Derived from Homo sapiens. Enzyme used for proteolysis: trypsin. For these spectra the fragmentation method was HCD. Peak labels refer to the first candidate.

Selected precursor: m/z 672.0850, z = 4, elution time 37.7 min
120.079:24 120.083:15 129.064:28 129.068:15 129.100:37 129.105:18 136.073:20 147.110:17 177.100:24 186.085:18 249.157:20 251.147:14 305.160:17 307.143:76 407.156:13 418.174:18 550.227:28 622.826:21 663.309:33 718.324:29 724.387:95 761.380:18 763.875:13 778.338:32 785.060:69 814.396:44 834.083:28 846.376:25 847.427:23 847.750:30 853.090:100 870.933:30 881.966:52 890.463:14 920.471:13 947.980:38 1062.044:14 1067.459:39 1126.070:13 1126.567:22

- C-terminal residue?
  K, that is, lysine.

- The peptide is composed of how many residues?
  Number of residues: 24.

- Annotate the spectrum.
  147.110 [y1]; 307.143 [y2]; 550.227 [y4]; 663.309 [y5]; 778.338 [y6]; 763.875 [y12^2]; 814.396 [y13^2]; 870.933 [y14^2]; 920.471 [y15^2]; 761.380 [y19^3]; 785.060 [y20^3]; 834.083 [y21^3]; 853.090 [y22^3]; 129.064 [b2]; 186.085 [b3]; 846.376 [b9]; 418.174 [y3-H2O]; 136.073 [imm. Y]

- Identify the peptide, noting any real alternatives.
  GAGFANRGDVLTGRPFYKDINEC(+57.02)K
Est. probability: 99%

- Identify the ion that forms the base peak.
  The peak at m/z 853.090 is y22^3: the last 22 residues (GFANRGDVLTGRPFYKDINECK), charge 3+.

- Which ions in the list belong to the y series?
  y1, y2, y4, y5, y6, y12, y13, y14, y15, y19, y20, y21 and y22.

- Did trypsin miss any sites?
  Cleavage was missed after R7 and K18, for a total of 2.

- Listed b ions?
  b2, b3 and b9.